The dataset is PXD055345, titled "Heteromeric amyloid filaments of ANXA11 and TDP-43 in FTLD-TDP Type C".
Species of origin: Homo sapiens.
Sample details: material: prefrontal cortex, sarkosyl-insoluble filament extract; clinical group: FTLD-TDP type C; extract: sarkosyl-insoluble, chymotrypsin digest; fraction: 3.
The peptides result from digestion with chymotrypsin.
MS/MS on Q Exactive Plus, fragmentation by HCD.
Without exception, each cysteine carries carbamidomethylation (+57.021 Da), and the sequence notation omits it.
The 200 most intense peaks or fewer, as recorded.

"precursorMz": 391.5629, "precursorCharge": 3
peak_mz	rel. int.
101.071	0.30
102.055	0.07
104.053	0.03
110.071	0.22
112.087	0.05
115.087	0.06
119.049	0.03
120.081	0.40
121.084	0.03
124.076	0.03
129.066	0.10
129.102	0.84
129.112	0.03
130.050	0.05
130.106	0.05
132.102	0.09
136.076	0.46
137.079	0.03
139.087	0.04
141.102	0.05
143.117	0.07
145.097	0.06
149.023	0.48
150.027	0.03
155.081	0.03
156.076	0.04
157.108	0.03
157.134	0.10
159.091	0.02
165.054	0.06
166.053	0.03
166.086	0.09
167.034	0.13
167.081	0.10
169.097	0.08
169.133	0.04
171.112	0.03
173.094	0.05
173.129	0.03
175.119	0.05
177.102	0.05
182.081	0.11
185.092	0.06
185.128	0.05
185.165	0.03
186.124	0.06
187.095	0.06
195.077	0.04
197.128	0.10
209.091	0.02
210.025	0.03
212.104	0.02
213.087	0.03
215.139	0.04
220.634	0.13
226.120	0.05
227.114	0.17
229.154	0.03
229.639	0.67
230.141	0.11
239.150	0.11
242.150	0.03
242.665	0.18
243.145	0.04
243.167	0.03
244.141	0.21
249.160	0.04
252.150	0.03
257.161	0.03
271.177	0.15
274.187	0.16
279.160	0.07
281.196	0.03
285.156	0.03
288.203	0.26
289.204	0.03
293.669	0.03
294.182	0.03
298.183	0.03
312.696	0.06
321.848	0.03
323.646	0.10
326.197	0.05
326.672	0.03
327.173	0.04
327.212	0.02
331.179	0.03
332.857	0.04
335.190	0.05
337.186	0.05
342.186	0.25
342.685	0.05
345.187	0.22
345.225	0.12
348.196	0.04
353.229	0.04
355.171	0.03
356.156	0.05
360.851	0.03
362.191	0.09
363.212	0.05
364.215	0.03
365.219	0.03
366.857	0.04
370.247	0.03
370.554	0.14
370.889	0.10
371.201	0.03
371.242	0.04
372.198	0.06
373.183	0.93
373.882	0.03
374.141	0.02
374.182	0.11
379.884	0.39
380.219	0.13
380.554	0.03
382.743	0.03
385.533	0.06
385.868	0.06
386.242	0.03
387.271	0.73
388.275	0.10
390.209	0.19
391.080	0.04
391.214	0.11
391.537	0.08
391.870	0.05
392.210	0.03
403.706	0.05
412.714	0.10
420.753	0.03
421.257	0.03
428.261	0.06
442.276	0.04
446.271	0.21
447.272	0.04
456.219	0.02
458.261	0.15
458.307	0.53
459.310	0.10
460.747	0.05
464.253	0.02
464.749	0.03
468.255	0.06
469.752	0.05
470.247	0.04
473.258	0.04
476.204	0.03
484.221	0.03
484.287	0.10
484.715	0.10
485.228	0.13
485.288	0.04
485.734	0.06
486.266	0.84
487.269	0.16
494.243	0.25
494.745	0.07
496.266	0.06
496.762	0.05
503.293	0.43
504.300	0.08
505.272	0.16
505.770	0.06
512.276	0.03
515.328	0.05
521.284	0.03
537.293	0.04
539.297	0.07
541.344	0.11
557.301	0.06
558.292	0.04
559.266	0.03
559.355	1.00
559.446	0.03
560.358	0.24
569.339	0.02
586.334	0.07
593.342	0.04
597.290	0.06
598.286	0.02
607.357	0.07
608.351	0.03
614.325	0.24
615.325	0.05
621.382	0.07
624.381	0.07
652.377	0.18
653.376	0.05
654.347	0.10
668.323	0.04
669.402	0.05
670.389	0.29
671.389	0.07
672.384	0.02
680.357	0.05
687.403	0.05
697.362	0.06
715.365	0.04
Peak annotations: y1 +L (132.102), y2 +R (288.203), y3 +V (387.271), y4 +A (458.307), y5 +T (559.355), b2 +SR (244.141), b3 +E (373.183), b3++ (187.095), b4 +I (486.266), b5 +Q (614.325), y2-NH3 (271.177), y3-NH3 (370.247), y5-H2O (541.344), y6-H2O (669.402), y6-NH3 (670.389), b2-NH3 (227.114), b3-H2O (355.171), b3-NH3 (356.156), b4-H2O (468.255), b6-H2O (697.362), a3 (345.187), a5 (586.334), internal AVR (327.212), internal TAVR (428.261), immonium Q (101.071), immonium E (102.055), immonium R-NH3 (112.087), immonium R (129.112), y2 M+1 (289.204), b3 M+1 (374.182), y3 M+1 (388.275), y4 M+1 (459.310), b4 M+1 (487.269), y5 M+1 (560.358), b5 M+1 (615.325), y6-NH3 M+1 (671.389)
Candidates:
  SREIQTAVRL: very strong
PTMs: none | Chemical formula: C49H89N17O16 | Theoretical neutral mass: 1171.6673 Da | Precursor error: -0.4 ppm | Measured neutral mass: 1171.667 Da | Peptide ends: one end was not made by the enzyme | Order not fixed by the main ion series: S1-R2